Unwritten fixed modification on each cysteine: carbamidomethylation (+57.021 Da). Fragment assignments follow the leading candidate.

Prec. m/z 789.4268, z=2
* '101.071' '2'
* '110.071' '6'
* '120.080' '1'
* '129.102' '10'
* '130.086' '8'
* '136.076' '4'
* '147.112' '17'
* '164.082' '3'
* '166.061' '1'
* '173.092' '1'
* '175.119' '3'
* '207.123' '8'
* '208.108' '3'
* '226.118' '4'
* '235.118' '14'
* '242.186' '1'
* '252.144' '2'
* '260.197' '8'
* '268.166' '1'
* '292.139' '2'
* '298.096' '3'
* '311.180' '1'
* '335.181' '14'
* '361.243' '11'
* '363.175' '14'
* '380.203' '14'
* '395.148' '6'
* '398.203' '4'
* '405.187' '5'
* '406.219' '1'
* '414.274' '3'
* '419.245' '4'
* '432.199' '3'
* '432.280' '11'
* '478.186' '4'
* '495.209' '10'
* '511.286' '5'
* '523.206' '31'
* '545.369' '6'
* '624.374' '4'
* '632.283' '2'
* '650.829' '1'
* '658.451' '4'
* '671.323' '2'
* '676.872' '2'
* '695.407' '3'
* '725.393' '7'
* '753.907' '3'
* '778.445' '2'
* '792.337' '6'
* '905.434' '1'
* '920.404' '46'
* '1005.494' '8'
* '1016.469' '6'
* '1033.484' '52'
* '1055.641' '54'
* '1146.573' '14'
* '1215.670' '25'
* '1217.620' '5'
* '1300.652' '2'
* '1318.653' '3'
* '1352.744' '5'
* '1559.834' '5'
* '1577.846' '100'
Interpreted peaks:
y1 147.112
y2 260.197
y3 361.243
y4 432.280
y5 545.369
y6 658.451
y10 1055.641
y11 1215.670
y12 1352.744
y12++ 676.872
y13++ 725.393
y14++ 753.907
b3 226.118
b4 363.175
b5 523.206
b8 792.337
b9 920.404
b10 1033.484
b11 1146.573
b12 1217.620
b13 1318.653
y1-H2O 129.102
y1-NH3 130.086
y2-H2O 242.186
y4-H2O 414.274
b3-H2O 208.108
b10-NH3 1016.469
b13-H2O 1300.652
b13-H2O++ 650.829
a2 101.071
a4 335.181
a5 495.209
a10 1005.494
parent 1577.846
internal TA 173.092
internal PH-CO 207.123
internal PH 235.118
internal GPH 292.139
internal HC 298.096
internal PHC 395.148
internal PTAQ 398.203
internal PTAQL 511.286
internal PTAQLI 624.374
H immonium 110.071
Call: AGPHCPTAQLIATLK
Assignment confidence: 99%
Modified residues: only the fixed ones; Chemical formula: C69H116N20O20S; Error: -0.3 ppm; Cleavages seen: 12 of 14; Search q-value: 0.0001

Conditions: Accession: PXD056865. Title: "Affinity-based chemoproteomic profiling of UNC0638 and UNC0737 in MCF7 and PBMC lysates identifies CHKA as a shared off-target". The sample originates from Homo sapiens. Proteolysis was carried out with trypsin. The measurements were made on Q Exactive. These are deconvoluted peaks, so an ion of higher charge, the precursor included, can appear at its 1+ m/z.